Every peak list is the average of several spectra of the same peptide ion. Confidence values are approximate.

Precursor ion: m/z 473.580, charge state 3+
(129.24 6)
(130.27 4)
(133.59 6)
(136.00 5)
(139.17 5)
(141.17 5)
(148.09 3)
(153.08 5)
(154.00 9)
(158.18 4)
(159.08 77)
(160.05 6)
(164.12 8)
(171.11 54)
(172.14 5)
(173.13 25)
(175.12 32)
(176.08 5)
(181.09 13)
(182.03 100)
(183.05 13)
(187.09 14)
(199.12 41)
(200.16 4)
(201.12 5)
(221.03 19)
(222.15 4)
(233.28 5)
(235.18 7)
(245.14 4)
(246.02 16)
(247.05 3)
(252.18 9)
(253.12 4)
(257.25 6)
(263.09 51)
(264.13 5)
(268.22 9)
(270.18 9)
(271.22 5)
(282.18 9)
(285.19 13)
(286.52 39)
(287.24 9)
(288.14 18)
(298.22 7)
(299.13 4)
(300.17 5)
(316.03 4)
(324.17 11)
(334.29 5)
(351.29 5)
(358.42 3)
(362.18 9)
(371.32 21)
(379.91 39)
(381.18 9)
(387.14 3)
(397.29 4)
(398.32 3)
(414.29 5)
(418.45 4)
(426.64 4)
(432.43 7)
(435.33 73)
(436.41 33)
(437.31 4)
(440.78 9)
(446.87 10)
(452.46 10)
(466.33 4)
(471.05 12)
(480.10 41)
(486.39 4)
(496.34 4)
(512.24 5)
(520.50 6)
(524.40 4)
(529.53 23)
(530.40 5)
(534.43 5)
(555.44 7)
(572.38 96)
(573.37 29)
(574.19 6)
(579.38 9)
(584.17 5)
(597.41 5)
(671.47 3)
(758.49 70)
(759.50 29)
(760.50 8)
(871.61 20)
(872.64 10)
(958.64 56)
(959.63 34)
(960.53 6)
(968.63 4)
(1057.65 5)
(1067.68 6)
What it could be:
1) DM[+15.9949]VVSLWHFLR - 0.99
Mods: oxidation on M2 | Formula: C66H99N17O16S | Backbone bonds with an ion: 9 of 10 | Order not shown by the fragments: D1-M2
Labelled peaks:
- y1-NH3, 158.18
- imm(W), 159.08
- y1, 175.12
- a2, 235.18
- b2-H2O, 245.14
- b2, 263.09
- y2-H2O, 270.18
- y2, 288.14
- a3, 334.29
- b3, 362.18
- y5²⁺, 379.91
- y3, 435.33
- y7-H2O²⁺, 471.05
- y7²⁺, 480.10
- y8²⁺, 529.53
- y4, 572.38
- y4 isotope, 573.37
- y5, 758.49
- y5 isotope, 759.50
- y6, 871.61
- y6 isotope, 872.64
- y7, 958.64
- y7 isotope, 959.63
- y8, 1057.65

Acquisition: Species sampled: Zea mays. For these spectra the fragmentation method was HCD. MS2 resolution: low (0.5 m/z tolerance).